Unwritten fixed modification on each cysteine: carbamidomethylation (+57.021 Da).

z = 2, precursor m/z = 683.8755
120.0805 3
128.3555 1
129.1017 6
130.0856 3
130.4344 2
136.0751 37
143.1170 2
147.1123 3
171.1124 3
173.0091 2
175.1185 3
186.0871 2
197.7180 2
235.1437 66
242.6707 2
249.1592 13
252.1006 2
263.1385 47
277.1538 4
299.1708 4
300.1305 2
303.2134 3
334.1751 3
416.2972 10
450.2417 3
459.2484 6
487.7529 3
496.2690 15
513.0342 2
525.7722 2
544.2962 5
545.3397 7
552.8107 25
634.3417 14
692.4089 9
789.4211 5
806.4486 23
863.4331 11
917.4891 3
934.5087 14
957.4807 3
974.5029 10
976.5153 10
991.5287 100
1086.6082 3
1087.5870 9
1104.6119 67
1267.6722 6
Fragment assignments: 147.11 -> y1; 303.21 -> y2; 416.30 -> y3; 545.34 -> y4; 692.41 -> y5; 806.45 -> y6; 934.51 -> y7; 991.53 -> y8; 496.27 -> y8 2+; 1104.61 -> y9; 552.81 -> y9 2+; 1267.67 -> y10; 634.34 -> y10 2+; 263.14 -> b2; 129.10 -> y1-H2O; 130.09 -> y1-NH3; 789.42 -> y6-NH3; 917.49 -> y7-NH3; 459.25 -> y7-NH3 2+; 974.50 -> y8-NH3; 487.75 -> y8-NH3 2+; 1086.61 -> y9-H2O; 1087.59 -> y9-NH3; 544.30 -> y9-NH3 2+; 235.14 -> a2; 143.12 -> int LG-CO; 171.11 -> int LG; 186.09 -> int GQ; 249.16 -> int YL-CO; 277.15 -> int YL; 299.17 -> int LGQ; 300.13 -> int GQN; 334.18 -> int YLG; 120.08 -> imm(F); 136.08 -> imm(Y)
Proposed peptides:
* VYLGQNFELRK (confidence 99%)
Modified residues: none
Bond coverage: 10 of 10
Neutral mass: 1365.736 Da
Residues the ladder does not order: none

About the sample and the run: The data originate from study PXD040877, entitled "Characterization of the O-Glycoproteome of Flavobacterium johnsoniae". The sample is from Flavobacterium johnsoniae UW101. The sample: strain: UW101; extract: SDS-PAGE gel bands, trypsin digest. The protease here was trypsin. Run on Orbitrap Fusion Lumos.